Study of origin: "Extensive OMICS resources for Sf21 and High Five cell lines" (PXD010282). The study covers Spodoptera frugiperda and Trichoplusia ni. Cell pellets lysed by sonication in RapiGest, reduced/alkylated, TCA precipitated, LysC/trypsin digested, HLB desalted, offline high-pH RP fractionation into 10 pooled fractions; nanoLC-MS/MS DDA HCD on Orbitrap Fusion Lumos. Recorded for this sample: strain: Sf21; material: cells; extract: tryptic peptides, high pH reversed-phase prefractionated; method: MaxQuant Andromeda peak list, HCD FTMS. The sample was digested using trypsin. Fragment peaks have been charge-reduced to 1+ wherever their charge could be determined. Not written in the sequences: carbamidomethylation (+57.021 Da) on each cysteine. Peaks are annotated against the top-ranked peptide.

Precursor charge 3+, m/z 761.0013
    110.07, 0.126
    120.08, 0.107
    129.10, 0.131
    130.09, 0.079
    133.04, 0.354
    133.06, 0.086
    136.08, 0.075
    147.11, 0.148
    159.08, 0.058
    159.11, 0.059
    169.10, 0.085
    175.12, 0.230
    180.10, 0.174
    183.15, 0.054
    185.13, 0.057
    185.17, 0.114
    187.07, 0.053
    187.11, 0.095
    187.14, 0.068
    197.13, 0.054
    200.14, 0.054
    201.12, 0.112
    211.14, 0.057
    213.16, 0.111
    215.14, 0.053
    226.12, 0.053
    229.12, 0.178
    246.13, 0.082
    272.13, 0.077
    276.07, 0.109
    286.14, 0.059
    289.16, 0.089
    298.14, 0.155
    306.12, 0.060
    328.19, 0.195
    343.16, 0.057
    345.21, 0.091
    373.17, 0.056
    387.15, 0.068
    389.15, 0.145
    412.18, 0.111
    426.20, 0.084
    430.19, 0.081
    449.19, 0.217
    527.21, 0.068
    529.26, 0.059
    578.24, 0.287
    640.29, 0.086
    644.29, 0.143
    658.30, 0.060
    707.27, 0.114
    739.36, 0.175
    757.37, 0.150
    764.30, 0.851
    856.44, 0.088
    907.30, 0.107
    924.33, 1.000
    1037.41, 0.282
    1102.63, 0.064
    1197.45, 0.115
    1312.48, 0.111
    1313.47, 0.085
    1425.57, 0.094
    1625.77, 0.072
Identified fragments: 133.04 (Imm-C(cam)), 159.08 (internal SA), 159.11 (a(2)), 169.10 (b(2)-H2O), 175.12 (y(1)), 185.17 (internal IV-CO), 187.07 (internal AD), 187.11 (b(2)), 201.12 (internal DI-CO), 213.16 (internal IV), 229.12 (internal DI), 276.07 (internal DC), 289.16 (y(2)), 328.19 (internal VDI), 343.16 (internal ADGV), 373.17 (b(4)), 387.15 (internal DGVD), 389.15 (internal LDC), 412.18 (b(5)-H2O), 430.19 (b(5)), 449.19 (y(3)), 529.26 (b(6)), 578.24 (y(4)), 644.29 (b(7)), 739.36 (b(8)-H2O), 757.37 (b(8)), 764.30 (y(6)), 856.44 (b(9)), 907.30 (y(7)-NH3), 924.33 (y(7)), 1037.41 (y(8)), 1197.45 (y(9)), 1312.48 (y(10)), 1425.57 (y(11))
Best candidate: VSADGVDIVLDCLCGEECNR (prob. 0.99)
Theoretical neutral mass: 2279.9821 Da
Precursor mass error: +0.0 ppm
Matched intensity: 70%
Bond coverage: 16 of 19
Order taken from the database: V1-S2, A3-D4, G15-E16